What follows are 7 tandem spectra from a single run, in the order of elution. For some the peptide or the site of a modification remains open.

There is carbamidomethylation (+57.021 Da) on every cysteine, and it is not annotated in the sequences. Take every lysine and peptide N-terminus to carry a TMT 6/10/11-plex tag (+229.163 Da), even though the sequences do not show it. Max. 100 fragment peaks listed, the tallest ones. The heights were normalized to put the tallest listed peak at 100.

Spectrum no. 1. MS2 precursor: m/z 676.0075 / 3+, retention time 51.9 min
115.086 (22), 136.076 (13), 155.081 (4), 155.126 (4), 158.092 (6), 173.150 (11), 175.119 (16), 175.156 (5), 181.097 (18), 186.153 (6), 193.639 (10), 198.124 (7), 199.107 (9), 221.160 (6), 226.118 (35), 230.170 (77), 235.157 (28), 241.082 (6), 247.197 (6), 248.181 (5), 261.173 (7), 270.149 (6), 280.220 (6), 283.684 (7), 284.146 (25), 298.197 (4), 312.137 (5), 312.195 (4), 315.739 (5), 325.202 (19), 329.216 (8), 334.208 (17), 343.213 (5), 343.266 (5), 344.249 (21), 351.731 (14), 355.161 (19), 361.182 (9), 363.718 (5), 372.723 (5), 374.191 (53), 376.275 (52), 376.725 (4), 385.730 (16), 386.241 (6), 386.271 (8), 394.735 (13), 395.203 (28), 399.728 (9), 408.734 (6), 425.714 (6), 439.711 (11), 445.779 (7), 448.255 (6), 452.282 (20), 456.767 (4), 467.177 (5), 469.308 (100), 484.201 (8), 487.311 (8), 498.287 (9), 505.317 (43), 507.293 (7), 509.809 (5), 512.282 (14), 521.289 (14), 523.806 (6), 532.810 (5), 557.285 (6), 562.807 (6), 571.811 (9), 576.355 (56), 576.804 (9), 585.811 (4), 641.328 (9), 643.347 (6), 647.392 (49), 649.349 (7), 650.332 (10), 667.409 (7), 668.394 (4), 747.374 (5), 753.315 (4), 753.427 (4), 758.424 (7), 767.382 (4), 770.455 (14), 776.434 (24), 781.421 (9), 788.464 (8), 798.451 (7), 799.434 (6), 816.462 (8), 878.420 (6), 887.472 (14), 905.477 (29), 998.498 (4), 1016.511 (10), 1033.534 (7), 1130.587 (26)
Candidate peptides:
* RT[Phospho]PTMPQEEAAEK, confident
Molecular formula: C77[13C]8H143N20[15N]2O30PS
Observed mass: 2025.001 Da
What each peak is:
| m/z | ion |
|---|---|
| 181.10 | int. PT-H2O |
| 193.64 | b1++ |
| 198.12 | int. PQ-CO |
| 199.11 | int. PT |
| 226.12 | int. PQ |
| 230.17 | cleaved tag |
| 235.16 | b2-H3PO4++ |
| 283.68 | b3-H3PO4++ |
| 284.15 | b2++ |
| 334.21 | b4-H3PO4++ |
| 355.16 | int. PQE |
| 374.19 | b4-H2O++ |
| 376.28 | y1 |
| 386.27 | b1 |
| 399.73 | b5-H3PO4++ |
| 439.71 | b5-H2O++ |
| 448.26 | b6-H3PO4++ |
| 469.31 | b2-H3PO4 |
| 484.20 | int. PQEE |
| 487.31 | y2-H2O |
| 505.32 | y2 |
| 512.28 | b7-H3PO4++ |
| 557.29 | y8-NH3++ |
| 576.36 | y3 |
| 576.80 | b8-H3PO4++ |
| 641.33 | b9-H3PO4++ |
| 643.35 | precursor-H3PO4+++ |
| 647.39 | y4 |
| 667.41 | b4-H3PO4 |
| 747.37 | b4-H2O |
| 758.42 | y5-H2O |
| 776.43 | y5 |
| 798.45 | b5-H3PO4 |
| 878.42 | b5-H2O |
| 887.47 | y6-H2O |
| 905.48 | y6 |
| 1016.51 | y7-NH3 |
| 1033.53 | y7 |
| 1130.59 | y8 |

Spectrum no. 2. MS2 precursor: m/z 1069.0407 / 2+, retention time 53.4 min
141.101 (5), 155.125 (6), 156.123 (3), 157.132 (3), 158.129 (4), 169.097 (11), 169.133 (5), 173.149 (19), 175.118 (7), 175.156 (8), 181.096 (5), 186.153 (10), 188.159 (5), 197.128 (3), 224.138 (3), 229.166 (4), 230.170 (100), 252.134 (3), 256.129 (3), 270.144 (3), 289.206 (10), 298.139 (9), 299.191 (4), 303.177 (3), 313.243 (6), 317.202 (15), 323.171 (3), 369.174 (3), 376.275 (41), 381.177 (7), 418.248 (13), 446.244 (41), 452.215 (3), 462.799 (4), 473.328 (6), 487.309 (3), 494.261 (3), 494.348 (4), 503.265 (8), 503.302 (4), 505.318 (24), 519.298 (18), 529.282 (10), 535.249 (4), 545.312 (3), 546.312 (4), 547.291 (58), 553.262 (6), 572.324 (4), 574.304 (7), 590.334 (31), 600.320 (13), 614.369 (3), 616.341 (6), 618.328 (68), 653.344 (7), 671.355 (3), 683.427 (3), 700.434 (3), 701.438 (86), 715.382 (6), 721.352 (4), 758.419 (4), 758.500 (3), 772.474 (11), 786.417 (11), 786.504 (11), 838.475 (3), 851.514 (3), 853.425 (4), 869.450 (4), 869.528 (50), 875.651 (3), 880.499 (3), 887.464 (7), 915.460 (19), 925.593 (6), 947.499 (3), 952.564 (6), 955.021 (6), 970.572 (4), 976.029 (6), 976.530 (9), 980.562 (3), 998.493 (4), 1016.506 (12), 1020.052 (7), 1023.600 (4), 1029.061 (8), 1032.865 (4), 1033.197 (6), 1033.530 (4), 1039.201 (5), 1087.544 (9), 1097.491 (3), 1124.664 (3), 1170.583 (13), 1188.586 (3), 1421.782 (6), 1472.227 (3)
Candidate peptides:
* SETAPAETAT[Phospho]PAPVEK, confident
Molecular formula: C84[13C]8H152N19[15N]2O34P
Observed mass: 2136.067 Da
What each peak is:
| m/z | ion |
|---|---|
| 141.10 | int. AP-CO |
| 169.10 | int. AP |
| 169.13 | int. PV-CO |
| 197.13 | int. PV |
| 230.17 | cleaved tag |
| 252.13 | int. TAP-H2O |
| 270.14 | int. TAP |
| 289.21 | a1 |
| 298.14 | int. PAE |
| 317.20 | b1 |
| 369.17 | int. APAE |
| 376.28 | y1 |
| 418.25 | a2 |
| 446.24 | b2 |
| 487.31 | y2-H2O |
| 494.26 | int. PAPVE |
| 505.32 | y2 |
| 519.30 | a3 |
| 529.28 | b3-H2O |
| 547.29 | b3 |
| 590.33 | a4 |
| 600.32 | b4-H2O |
| 618.33 | b4 |
| 683.43 | y4-H2O |
| 701.44 | y4 |
| 715.38 | b5 |
| 758.42 | a6 |
| 772.47 | y5 |
| 786.42 | b6 |
| 851.51 | y6-H2O |
| 869.53 | y6 |
| 887.46 | a7 |
| 915.46 | b7 |
| 952.56 | y7-H3PO4 |
| 998.49 | b8-H2O |
| 1016.51 | b8 |
| 1020.05 | precursor-H3PO4++ |
| 1023.60 | y8-H3PO4 |
| 1087.54 | b9 |
| 1170.58 | b10-H3PO4 |
| 1421.78 | y12-H3PO4 |

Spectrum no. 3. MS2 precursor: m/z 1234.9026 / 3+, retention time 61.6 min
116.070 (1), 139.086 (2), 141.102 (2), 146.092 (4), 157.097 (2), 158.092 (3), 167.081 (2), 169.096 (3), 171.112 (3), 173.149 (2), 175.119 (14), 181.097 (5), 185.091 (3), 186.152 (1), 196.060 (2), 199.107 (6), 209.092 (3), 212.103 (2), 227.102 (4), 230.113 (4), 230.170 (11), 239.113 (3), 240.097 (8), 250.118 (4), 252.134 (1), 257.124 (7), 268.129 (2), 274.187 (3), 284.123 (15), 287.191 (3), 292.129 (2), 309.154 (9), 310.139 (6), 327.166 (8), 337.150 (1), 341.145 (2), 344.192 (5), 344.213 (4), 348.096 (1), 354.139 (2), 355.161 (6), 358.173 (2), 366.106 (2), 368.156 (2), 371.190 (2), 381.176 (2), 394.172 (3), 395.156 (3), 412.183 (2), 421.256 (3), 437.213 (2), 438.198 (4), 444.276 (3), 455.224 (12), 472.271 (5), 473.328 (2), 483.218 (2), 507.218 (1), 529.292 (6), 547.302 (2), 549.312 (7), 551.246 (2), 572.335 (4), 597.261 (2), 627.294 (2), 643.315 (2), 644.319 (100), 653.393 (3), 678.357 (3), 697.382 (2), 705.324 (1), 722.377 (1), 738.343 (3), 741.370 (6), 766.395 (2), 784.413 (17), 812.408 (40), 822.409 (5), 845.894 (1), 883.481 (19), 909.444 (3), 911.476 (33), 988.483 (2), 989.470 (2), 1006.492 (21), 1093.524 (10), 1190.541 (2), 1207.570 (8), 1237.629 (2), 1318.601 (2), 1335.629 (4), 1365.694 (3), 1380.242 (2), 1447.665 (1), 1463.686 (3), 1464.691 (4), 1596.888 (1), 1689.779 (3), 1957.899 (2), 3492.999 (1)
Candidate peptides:
* GGQGDPAVPTQQPADPST[Phospho]PEQQNSPSGSEQFVR, likely
* GGQGDPAVPTQQPADPS[Phospho]TPEQQNSPSGSEQFVR, unlikely
Observed mass: 3701.686 Da
What each peak is, assuming the first:
| m/z | ion |
|---|---|
| 141.10 | int. PA-CO |
| 157.10 | int. PS-CO |
| 158.09 | y1-NH3 |
| 167.08 | int. PS-H2O |
| 169.10 | int. PA |
| 171.11 | int. AV |
| 175.12 | y1 |
| 181.10 | int. PT-H2O |
| 185.09 | int. PS |
| 199.11 | int. PT |
| 209.09 | int. PE-H2O |
| 212.10 | int. TQ-H2O |
| 227.10 | int. PE |
| 230.11 | int. TQ |
| 230.17 | cleaved tag |
| 257.12 | int. QQ |
| 274.19 | y2 |
| 284.12 | int. DPA |
| 287.19 | b1 |
| 309.15 | int. PTQ-H2O |
| 327.17 | int. PTQ |
| 337.15 | int. PEQ-H2O |
| 341.15 | int. GDPA |
| 344.21 | b2 |
| 348.10 | int. PST[Phospho]-H2O |
| 355.16 | int. PEQ |
| 358.17 | int. TQQ |
| 366.11 | int. PST[Phospho] |
| 381.18 | int. PADP |
| 412.18 | int. QPAD |
| 421.26 | y3 |
| 444.28 | a3 |
| 455.22 | y8++ |
| 472.27 | b3 |
| 483.22 | int. PEQQ |
| 529.29 | b4 |
| 549.31 | y4 |
| 597.26 | int. PEQQN |
| 627.29 | b5-NH3 |
| 644.32 | b5 |
| 678.36 | y5 |
| 741.37 | b6 |
| 784.41 | a7 |
| 812.41 | b7 |
| 822.41 | y7 |
| 883.48 | a8 |
| 909.44 | y8 |
| 911.48 | b8 |
| 988.48 | y9-H2O |
| 989.47 | y9-NH3 |
| 1006.49 | y9 |
| 1093.52 | y10 |
| 1190.54 | y11-NH3 |
| 1207.57 | y11 |
| 1237.63 | b11 |
| 1318.60 | y12-NH3 |
| 1335.63 | y12 |
| 1365.69 | b12 |
| 1463.69 | y13 |
| 1464.69 | y13 M+1 |
| 1689.78 | y15 |

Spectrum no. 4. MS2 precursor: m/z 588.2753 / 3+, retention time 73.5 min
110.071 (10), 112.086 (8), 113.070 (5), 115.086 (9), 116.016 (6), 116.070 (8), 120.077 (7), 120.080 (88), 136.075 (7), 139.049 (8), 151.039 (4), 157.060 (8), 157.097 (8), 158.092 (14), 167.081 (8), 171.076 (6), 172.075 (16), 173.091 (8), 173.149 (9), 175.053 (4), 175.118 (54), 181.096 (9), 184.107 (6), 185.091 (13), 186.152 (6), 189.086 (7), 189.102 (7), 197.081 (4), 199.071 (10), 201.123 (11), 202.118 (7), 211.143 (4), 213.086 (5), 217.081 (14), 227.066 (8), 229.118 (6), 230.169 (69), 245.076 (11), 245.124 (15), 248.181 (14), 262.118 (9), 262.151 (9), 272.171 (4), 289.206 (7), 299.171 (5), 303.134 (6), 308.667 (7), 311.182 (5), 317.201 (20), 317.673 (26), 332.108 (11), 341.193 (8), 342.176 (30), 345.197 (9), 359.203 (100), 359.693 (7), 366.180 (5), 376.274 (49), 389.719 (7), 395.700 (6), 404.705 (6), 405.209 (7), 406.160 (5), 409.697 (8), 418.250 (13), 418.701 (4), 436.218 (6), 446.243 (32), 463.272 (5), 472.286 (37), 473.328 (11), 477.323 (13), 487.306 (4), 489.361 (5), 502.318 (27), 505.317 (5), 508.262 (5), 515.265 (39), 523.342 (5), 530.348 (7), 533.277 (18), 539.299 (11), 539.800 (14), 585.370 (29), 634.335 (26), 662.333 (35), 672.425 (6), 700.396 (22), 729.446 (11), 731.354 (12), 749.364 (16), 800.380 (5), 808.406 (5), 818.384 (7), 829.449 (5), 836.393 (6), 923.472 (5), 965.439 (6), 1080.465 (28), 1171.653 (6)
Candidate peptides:
* SESFS[Phospho]SEDLIPSR, likely
* SESFSS[Phospho]EDLIPSR, unlikely
* SES[Phospho]FSSEDLIPSR, unlikely
Observed mass: 1761.804 Da
What each peak is, assuming the first:
| m/z | ion |
|---|---|
| 112.09 | immonium R-NH3 |
| 120.08 | immonium F |
| 157.10 | int. PS-CO |
| 158.09 | y1-NH3 |
| 167.08 | int. PS-H2O |
| 175.12 | y1 |
| 185.09 | int. PS |
| 189.09 | int. ES-CO |
| 199.07 | int. ES-H2O |
| 201.12 | int. DL-CO |
| 211.14 | int. IP |
| 217.08 | int. ES |
| 227.07 | int. ED-H2O |
| 229.12 | int. DL |
| 230.17 | cleaved tag |
| 245.08 | int. ED |
| 245.12 | y2-NH3 |
| 262.15 | y2 |
| 289.21 | a1 |
| 317.20 | b1 |
| 332.11 | int. SED |
| 341.19 | y3-H2O |
| 342.18 | y3-NH3 |
| 359.20 | y3 |
| 418.25 | a2 |
| 446.24 | b2 |
| 472.29 | y4 |
| 515.27 | b3-H2O |
| 533.28 | b3 |
| 585.37 | y5 |
| 662.33 | b4-H2O |
| 700.40 | y6 |
| 749.36 | b5-H3PO4 |
| 836.39 | b6-H3PO4 |
| 965.44 | b7-H3PO4 |
| 1080.47 | b8-H3PO4 |

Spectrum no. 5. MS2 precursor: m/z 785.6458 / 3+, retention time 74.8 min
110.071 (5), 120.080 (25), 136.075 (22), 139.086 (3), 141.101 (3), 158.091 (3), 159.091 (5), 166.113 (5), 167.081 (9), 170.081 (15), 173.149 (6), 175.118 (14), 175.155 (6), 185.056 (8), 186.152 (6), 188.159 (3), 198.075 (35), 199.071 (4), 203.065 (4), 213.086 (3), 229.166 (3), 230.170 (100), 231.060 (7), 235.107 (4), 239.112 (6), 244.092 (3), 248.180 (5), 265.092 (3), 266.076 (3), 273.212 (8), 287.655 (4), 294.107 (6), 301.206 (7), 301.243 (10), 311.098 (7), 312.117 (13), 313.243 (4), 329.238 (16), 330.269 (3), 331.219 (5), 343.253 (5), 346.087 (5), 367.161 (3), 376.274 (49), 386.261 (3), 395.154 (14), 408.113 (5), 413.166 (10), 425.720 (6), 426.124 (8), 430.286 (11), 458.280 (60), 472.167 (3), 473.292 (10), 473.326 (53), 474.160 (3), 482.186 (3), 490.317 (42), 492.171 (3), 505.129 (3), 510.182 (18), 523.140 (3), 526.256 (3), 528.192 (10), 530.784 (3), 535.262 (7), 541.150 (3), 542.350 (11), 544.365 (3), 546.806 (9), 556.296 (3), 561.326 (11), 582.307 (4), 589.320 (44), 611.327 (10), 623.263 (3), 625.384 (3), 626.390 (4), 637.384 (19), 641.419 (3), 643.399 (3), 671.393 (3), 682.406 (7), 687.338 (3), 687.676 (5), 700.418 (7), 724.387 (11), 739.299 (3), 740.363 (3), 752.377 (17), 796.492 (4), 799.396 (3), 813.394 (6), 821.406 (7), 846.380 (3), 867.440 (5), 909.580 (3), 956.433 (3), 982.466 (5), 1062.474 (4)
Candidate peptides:
* VEMYS[Phospho]GS[Phospho]DDDDDFNK, confident
Molecular formula: C87[13C]8H143N19[15N]2O42P2S
Observed mass: 2353.916 Da
What each peak is:
| m/z | ion |
|---|---|
| 120.08 | immonium F |
| 136.08 | immonium Y |
| 230.17 | cleaved tag |
| 301.24 | a1 |
| 329.24 | b1 |
| 346.09 | int. DDD |
| 376.27 | y1 |
| 430.29 | a2 |
| 458.28 | b2 |
| 473.29 | y2-NH3 |
| 490.32 | y2 |
| 492.17 | int. DDFN |
| 561.33 | a3 |
| 589.32 | b3 |
| 637.38 | y3 |
| 724.39 | a4 |
| 752.38 | b4 |
| 821.41 | b5-H3PO4 |
| 867.44 | y5 |
| 982.47 | y6 |

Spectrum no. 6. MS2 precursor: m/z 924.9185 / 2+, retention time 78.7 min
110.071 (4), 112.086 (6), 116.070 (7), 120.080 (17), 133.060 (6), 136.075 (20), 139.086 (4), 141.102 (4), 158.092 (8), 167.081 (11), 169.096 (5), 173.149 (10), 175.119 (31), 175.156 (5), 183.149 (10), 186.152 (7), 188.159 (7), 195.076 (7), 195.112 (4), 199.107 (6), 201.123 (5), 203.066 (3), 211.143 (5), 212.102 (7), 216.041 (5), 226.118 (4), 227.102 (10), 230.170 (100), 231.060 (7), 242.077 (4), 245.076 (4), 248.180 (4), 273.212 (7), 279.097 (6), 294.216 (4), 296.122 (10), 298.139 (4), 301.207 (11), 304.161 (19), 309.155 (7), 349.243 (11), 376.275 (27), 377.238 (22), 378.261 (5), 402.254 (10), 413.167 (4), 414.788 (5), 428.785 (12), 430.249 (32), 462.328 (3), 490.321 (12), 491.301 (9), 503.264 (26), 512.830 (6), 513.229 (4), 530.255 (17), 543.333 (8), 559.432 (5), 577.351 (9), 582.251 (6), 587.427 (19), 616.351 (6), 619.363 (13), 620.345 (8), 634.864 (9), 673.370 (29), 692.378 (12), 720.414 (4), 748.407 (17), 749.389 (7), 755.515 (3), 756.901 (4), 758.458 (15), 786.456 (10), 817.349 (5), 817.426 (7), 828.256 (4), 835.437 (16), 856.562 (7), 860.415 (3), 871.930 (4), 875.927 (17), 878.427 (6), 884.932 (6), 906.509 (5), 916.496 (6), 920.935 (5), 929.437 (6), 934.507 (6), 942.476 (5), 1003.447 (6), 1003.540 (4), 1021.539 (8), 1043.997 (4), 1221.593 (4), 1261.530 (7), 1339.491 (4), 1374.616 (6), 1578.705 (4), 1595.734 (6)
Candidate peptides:
* FLEESVSMS[Phospho]PEER, probable
Molecular formula: C73[13C]4H123N17[15N]O30PS
Observed mass: 1847.822 Da
What each peak is:
| m/z | ion |
|---|---|
| 112.09 | immonium R-NH3 |
| 120.08 | immonium F |
| 158.09 | y1-NH3 |
| 175.12 | y1 |
| 230.17 | cleaved tag |
| 304.16 | y2 |
| 349.24 | a1 |
| 377.24 | b1 |
| 462.33 | a2 |
| 490.32 | b2 |
| 513.23 | y4-NH3 |
| 530.26 | y4 |
| 619.36 | b3 |
| 720.41 | a4 |
| 748.41 | b4 |
| 817.35 | y7-H3PO4 |
| 817.43 | b5-H2O |
| 835.44 | b5 |
| 875.93 | precursor-H3PO4++ |
| 906.51 | a6 |
| 916.50 | b6-H2O |
| 934.51 | b6 |
| 1003.45 | y9-H3PO4 |
| 1021.54 | b7 |
| 1221.59 | b9-H3PO4 |
| 1261.53 | y11-H3PO4 |
| 1374.62 | y12-H3PO4 |

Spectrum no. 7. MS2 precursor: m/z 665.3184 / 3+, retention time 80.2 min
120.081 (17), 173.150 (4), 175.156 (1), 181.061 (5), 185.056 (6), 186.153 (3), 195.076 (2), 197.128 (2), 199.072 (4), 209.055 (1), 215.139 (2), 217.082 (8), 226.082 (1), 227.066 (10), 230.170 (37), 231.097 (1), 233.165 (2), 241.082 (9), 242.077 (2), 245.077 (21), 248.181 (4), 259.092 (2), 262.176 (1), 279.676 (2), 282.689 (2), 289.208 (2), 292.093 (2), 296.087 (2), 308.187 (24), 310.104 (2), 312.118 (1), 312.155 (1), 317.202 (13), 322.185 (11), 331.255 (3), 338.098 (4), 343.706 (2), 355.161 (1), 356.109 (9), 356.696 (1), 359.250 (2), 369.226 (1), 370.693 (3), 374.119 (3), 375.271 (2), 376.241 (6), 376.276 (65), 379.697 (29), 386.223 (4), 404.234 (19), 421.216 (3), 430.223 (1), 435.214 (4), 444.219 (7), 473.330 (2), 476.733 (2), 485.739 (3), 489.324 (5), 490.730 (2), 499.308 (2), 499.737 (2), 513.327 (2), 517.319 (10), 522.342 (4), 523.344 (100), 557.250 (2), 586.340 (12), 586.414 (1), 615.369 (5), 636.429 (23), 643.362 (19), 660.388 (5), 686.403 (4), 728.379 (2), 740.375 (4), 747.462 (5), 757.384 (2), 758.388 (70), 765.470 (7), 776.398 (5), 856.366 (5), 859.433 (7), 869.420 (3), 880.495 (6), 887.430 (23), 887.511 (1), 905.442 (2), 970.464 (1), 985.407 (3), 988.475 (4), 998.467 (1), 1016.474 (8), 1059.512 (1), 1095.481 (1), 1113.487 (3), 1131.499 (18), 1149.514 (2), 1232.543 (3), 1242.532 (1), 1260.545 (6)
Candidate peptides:
* SSLS[Phospho]GDEEDELFK, confident
Molecular formula: C77[13C]8H135N16[15N]2O34P
Observed mass: 1992.933 Da
What each peak is:
| m/z | ion |
|---|---|
| 120.08 | immonium F |
| 217.08 | int. DE-CO |
| 227.07 | int. DE-H2O |
| 230.17 | cleaved tag |
| 231.10 | int. EE-CO |
| 241.08 | int. EE-H2O |
| 245.08 | int. DE |
| 259.09 | int. EE |
| 262.18 | y2++ |
| 289.21 | a1 |
| 317.20 | b1 |
| 356.11 | int. DEE-H2O |
| 359.25 | y1-NH3 |
| 374.12 | int. DEE |
| 376.24 | a2 |
| 376.28 | y1 |
| 386.22 | b2-H2O |
| 404.23 | b2 |
| 489.32 | a3 |
| 499.31 | b3-H2O |
| 517.32 | b3 |
| 523.34 | y2 |
| 586.34 | b4-H3PO4 |
| 636.43 | y3 |
| 643.36 | b5-H3PO4 |
| 747.46 | y4-H2O |
| 758.39 | b6-H3PO4 |
| 765.47 | y4 |
| 856.37 | b6 |
| 880.50 | y5 |
| 887.43 | b7-H3PO4 |
| 985.41 | b7 |
| 1016.47 | b8-H3PO4 |
| 1131.50 | b9-H3PO4 |
| 1260.55 | b10-H3PO4 |

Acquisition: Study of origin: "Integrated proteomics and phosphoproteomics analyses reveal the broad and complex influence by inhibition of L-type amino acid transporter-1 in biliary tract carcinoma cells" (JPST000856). The sample material stems from Homo sapiens. Conditions of this sample: strain: HuCCT1; material: biliary tract cancer cells; extract: IMAC phosphopeptide enrichment. Proteolysis: trypsin. What were the spectra measured on? Q Exactive.